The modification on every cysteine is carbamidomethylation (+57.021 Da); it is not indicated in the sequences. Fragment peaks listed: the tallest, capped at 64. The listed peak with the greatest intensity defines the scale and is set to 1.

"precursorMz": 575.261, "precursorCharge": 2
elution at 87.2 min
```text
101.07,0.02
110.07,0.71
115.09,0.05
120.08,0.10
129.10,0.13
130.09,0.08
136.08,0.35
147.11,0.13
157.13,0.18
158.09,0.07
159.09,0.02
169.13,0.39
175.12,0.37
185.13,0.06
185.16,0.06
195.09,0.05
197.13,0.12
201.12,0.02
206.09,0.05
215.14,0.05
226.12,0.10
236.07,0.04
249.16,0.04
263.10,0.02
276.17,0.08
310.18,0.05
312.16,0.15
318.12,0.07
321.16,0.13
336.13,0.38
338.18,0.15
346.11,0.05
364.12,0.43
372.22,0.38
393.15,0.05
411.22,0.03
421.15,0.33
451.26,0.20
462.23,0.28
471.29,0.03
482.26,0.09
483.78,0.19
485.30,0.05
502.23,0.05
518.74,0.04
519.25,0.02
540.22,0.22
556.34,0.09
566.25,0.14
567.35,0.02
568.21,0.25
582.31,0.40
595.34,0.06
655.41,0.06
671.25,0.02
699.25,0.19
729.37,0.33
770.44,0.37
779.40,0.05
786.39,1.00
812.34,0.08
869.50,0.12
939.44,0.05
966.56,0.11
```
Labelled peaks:
ion	m/z
y1	175.12
y2	338.18
y3	451.26
y4	582.31
y5	729.37
y6	786.39
y7(2+)	462.23
b3	364.12
b4	421.15
b5	568.21
b6	699.25
b7	812.34
y1-NH3	158.09
y2-NH3	321.16
b3-H2O	346.11
a3	336.13
a4	393.15
a5	540.22
a6	671.25
prec-H2O(2+)	566.25
internal HG	195.09
immonium Q	101.07
immonium H	110.07
immonium F	120.08
immonium Y	136.08
Possible sequences:
- [-17.0265]-QDHGFMLYR (confidence 0.99)
Calculated mass: 1148.5073 Da
Share of listed intensity explained: 63%
Protein: Beta-galactosidase-1-like protein (GLB1L, Q6UWU2)
Protein positions: 409-417
Likely also present: AIPVDVALPQK [z=2] - y1 147.11, b2 185.13, y3 372.22, y4 485.30, y5 556.34, b6 595.34, y6 655.41, y7 770.44, y9 966.56

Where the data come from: The sample analysed here came from Homo sapiens. enzyme=trypsin. MS/MS fragmentation: HCD.